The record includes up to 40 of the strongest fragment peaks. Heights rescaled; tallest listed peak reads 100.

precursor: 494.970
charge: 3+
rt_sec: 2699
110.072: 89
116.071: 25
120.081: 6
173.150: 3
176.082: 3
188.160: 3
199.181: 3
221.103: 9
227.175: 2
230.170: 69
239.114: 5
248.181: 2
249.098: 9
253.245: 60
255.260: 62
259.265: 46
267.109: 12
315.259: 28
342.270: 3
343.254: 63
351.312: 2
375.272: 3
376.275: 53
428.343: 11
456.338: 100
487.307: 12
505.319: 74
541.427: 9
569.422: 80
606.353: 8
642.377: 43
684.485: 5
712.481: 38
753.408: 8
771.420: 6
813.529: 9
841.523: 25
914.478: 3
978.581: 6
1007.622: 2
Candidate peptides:
* (tmt)-ILLE(me)EHEK(tmt) [probable, 90%]
Modified residues: a TMT 6/10/11-plex tag on the N-terminus, methylation on E4 and a TMT 6/10/11-plex tag on K8
Elemental formula: C62[13C]8H117N13[15N]2O19
Theoretical neutral mass: 1481.8859 Da
Matched intensity: 76%
Bond coverage: 7 of 7
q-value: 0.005
Precursor neutral mass: 1481.888 Da
Stretches of unproven order: none
Ion assignments: {"110.072": "immonium H", "199.181": "LL-CO internal", "227.175": "LL internal", "230.170": "cleaved tag", "239.114": "EH-CO internal", "249.098": "EH-H2O internal", "267.109": "EH internal", "315.259": "a1", "343.254": "b1", "376.275": "y1", "428.343": "a2", "456.338": "b2", "487.307": "y2-H2O", "505.319": "y2", "541.427": "a3", "569.422": "b3", "642.377": "y3", "684.485": "a4", "712.481": "b4", "753.408": "y4-H2O", "771.420": "y4", "813.529": "a5", "841.523": "b5", "914.478": "y5", "978.581": "b6"}

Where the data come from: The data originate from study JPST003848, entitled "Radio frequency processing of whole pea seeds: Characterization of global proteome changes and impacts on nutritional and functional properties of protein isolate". The sample comes from Lathyrus oleraceus subsp. oleraceus. The proteins had been digested by trypsin. Acquisition instrument: Q Exactive.